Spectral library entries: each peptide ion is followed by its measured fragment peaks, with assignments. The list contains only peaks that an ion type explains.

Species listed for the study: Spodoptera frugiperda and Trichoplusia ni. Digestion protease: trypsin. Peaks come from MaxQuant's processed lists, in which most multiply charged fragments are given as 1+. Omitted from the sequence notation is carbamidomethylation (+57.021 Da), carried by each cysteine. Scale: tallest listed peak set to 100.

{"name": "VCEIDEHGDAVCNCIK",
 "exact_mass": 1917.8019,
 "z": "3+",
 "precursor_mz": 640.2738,
 "MZ": [129.10, 130.09, 133.04, 147.11, 232.11, 245.08, 249.10, 260.11, 260.20, 262.09, 267.11, 275.08, 290.08, 389.15, 420.23, 694.30, 793.38, 821.36, 821.84, 830.37, 864.42, 910.38, 1036.45, 1126.45, 1173.51, 1802.72],
 "rel_int": [4.2, 5.1, 19.6, 17.7, 19.4, 5.2, 5.0, 34.8, 20.4, 7.5, 7.0, 5.3, 27.1, 11.8, 29.0, 15.1, 11.7, 13.8, 30.0, 25.8, 11.8, 18.4, 100.0, 47.2, 46.6, 30.2],
 "ann": ["y1-H2O", "y1-NH3", "Imm-C(cam)", "y1", "a2", "int DE", "int EH-H2O", "b2", "y2", "int CE-CO", "int EH", "int CN", "int CE", "b3", "y3", "y5", "y6", "y14-H2O++", "y14-NH3++", "y14++", "y7", "y15++", "y9", "b10", "y10", "y15-NH3"]}
ID confidence: 99%

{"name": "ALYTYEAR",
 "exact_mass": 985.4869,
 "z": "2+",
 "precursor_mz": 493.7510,
 "MZ": [136.08, 157.13, 175.12, 185.13, 237.12, 246.16, 265.12, 375.20, 449.23, 538.26, 639.31, 784.37, 802.37],
 "rel_int": [44.3, 52.2, 3.8, 17.4, 10.5, 15.6, 8.0, 4.0, 2.6, 36.1, 62.1, 10.0, 100.0],
 "ann": ["Imm-Y", "a2", "y1", "b2", "int YT-CO", "y2", "int YT", "y3", "y7-H2O++", "y4", "y5", "y6-H2O", "y6"]}
ID confidence: 99%

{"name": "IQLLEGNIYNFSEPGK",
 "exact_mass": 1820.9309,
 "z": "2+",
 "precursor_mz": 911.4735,
 "MZ": [136.08, 147.11, 199.18, 204.13, 214.15, 225.12, 227.18, 242.15, 301.19, 338.21, 355.24, 412.22, 517.26, 664.33, 778.37, 941.43, 1225.58, 1354.63, 1467.71, 1580.81],
 "rel_int": [4.2, 3.3, 4.6, 11.3, 6.0, 16.0, 6.3, 100.0, 70.7, 4.1, 49.2, 7.0, 6.9, 12.4, 7.0, 37.1, 35.2, 31.9, 28.8, 6.7],
 "ann": ["Imm-Y", "y1", "int LL-CO", "y2", "a2", "b2-NH3", "int LL", "b2", "y3", "b3-NH3", "b3", "y4-H2O", "y5", "y6", "y7", "y8", "y11", "y12", "y13", "y14"]}
ID confidence: 99%

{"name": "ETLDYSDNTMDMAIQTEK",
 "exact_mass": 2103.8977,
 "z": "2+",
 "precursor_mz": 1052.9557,
 "MZ": [136.08, 147.11, 187.14, 203.10, 213.09, 215.14, 229.12, 231.10, 251.10, 258.15, 276.16, 279.10, 318.11, 326.17, 330.17, 331.13, 348.12, 366.13, 377.20, 418.15, 441.20, 449.15, 459.21, 487.25, 488.24, 505.26, 604.26, 618.35, 689.38, 820.43, 935.45, 1021.41, 1066.49, 1167.54, 1264.55, 1281.59, 1378.59, 1396.61, 1465.64, 1466.62, 1483.64, 1646.71, 1761.74],
 "rel_int": [29.4, 12.7, 8.2, 18.7, 44.3, 7.7, 26.5, 31.5, 24.4, 10.4, 11.7, 11.5, 8.2, 36.5, 18.4, 6.6, 7.5, 7.4, 51.9, 7.0, 57.4, 6.8, 29.4, 29.0, 44.6, 78.0, 9.1, 58.2, 48.5, 49.1, 61.3, 9.4, 57.5, 40.8, 17.8, 40.2, 14.2, 55.9, 7.2, 17.2, 100.0, 36.0, 26.5],
 "ann": ["Imm-Y", "y1", "int TL-CO", "a2", "b2-H2O", "int TL", "int LD", "b2", "int YS", "y2-H2O", "y2", "int DY", "int DMA", "b3-H2O", "int TLD", "int DNT", "int DYS-H2O", "int DYS", "y3", "int SDNT", "b4-H2O", "int MDMA", "b4", "y4-H2O", "y4-NH3", "y4", "b5-H2O", "y5", "y6", "y7", "y8", "b9-H2O", "y9", "y10", "y11-NH3", "y11", "y12-H2O", "y12", "y13-H2O", "y13-NH3", "y13", "y14", "y15"]}
ID confidence: 99%